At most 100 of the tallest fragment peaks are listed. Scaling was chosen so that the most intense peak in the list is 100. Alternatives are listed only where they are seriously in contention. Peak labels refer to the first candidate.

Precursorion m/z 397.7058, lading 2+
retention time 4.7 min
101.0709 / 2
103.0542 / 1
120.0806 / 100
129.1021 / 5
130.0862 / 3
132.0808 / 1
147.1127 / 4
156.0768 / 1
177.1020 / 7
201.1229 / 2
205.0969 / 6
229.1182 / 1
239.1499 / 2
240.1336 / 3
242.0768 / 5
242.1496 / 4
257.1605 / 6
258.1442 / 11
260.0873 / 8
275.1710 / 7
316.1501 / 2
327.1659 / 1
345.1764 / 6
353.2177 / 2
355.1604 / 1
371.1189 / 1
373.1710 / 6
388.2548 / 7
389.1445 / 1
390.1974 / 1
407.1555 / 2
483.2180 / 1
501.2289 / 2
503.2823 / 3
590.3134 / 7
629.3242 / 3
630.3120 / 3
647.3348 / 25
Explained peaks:
147.1127: y1 +K
275.1710: y2 +Q
388.2548: y3 +L
503.2823: y4 +D
590.3134: y5 +S
647.3348: y6 +G
205.0969: b2 +FG
407.1555: b4 +SD
129.1021: y1-H2O
130.0862: y1-NH3
257.1605: y2-H2O
258.1442: y2-NH3
629.3242: y6-H2O
630.3120: y6-NH3
389.1445: b4-H2O
177.1020: a2
201.1229: DL-CO internal
229.1182: DL internal
242.0768: GSD-H2O internal
242.1496: LQ internal
260.0873: GSD internal
316.1501: SDL internal
373.1710: GSDL internal
101.0709: imm. Q
120.0806: imm. F
Putative peptide: FGSDLQK
Confidence in the match: confident
Elemental formula: C35H55N9O12
Calculated mass: 793.3970 Da
Share of listed intensity explained: 90%
Observed mass: 793.397 Da

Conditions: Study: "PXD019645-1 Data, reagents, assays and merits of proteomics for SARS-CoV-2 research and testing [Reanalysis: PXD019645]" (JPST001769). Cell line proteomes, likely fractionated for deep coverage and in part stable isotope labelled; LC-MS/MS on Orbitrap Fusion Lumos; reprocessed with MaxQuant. enzyme=trypsin. Recorded on Orbitrap Fusion Lumos.